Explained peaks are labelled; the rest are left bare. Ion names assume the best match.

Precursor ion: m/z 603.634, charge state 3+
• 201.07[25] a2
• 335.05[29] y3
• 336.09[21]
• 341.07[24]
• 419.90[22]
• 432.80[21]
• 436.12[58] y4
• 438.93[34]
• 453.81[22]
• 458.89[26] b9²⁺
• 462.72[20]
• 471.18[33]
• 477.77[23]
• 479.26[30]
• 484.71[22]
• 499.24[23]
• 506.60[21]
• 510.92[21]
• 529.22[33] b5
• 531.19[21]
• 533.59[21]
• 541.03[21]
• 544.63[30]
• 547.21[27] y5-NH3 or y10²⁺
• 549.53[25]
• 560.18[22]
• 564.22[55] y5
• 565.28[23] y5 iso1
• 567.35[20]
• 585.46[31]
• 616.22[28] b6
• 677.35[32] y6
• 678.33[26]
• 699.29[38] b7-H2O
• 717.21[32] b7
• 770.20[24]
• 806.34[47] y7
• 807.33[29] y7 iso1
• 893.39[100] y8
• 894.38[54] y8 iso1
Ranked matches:
* DIKGDSTAQSEIQTSTK | 99%
Modifications: none | Molecular formula: C73H125N21O32 | Calculated monoisotopic mass: 1807.8800 Da | Intensity explained: 52% | Cleavages seen: 9 of 16 | Protein's organism: Trichodesmium erythraeum | Precursor neutral mass: 1807.880 Da | Residues whose order the peaks leave open: D1-D5, A8-Q9, S15-K17

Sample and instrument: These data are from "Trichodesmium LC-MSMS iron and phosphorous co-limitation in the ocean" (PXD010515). Species sampled: Trichodesmium erythraeum IMS101. Recorded for this sample: strain: IMS101. Digestion of the proteins employed trypsin. Instrument for these spectra: Orbitrap Fusion. Fragments were measured at unit resolution, so match them within 0.5 m/z.